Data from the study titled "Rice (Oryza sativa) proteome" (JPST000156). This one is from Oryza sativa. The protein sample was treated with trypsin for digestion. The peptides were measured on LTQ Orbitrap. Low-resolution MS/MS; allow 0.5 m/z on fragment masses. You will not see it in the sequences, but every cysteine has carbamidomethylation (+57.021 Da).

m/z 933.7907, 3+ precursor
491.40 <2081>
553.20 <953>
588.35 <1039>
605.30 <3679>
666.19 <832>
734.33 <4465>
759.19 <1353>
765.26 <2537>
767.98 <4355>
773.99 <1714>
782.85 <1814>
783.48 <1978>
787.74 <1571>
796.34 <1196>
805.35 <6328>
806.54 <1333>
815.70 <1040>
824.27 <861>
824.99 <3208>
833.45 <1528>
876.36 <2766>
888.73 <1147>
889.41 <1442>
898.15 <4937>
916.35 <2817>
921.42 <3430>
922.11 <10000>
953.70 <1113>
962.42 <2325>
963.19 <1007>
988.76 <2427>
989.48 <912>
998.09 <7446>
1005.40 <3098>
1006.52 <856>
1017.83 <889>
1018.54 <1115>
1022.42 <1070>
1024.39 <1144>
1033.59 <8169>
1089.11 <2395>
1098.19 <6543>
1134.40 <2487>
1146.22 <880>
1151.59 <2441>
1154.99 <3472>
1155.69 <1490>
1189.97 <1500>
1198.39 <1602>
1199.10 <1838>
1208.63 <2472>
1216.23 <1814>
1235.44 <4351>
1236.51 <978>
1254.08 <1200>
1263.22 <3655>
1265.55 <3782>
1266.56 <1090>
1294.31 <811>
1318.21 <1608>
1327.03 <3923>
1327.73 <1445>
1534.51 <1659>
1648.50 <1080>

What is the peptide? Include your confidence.
VLRPAEVGVTEGGPTTTEEAAENSEQK
Probability: 99%

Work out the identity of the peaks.
y5+	605.30
y6+	734.33
y14++	767.98
b16-H2O++	773.99
b16++	782.85
y15++	796.34
y7+	805.35
y7+ M+1	806.54
y16++	824.99
b17++	833.45
y8+	876.36
b18++	898.15
b9+	921.42
b19++	962.42
b20++	998.09
y9+	1005.40
y9+ M+1	1006.52
y20++	1017.83
b10+	1022.42
b21++	1033.59
b22-H2O++	1089.11
b22++	1098.19
y10+	1134.40
b23-H2O++	1146.22
b11+	1151.59
b23++	1154.99
b24++	1198.39
b12+	1208.63
y24++	1216.23
y11+	1235.44
y11+ M+1	1236.51
b25-H2O++	1254.08
b25++	1263.22
b13+	1265.55
b13+ M+1	1266.56
y25++	1294.31
b26-H2O++	1318.21
b26++	1327.03
y14+	1534.51

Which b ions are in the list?
b9, b10, b11, b12, b13, b16, b17, b18, b19, b20, b21, b22, b23, b24, b25 and b26.

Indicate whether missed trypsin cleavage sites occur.
Missed sites: 0.

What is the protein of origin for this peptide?
GrpE protein homolog (Os09g0284400, Q6EPR4), residues 272 to 298.

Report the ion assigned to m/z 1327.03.
The signal at m/z 1327.03 is annotated b26++: the first 26 residues (VLRPAEVGVTEGGPTTTEEAAENSEQ), charge 2+.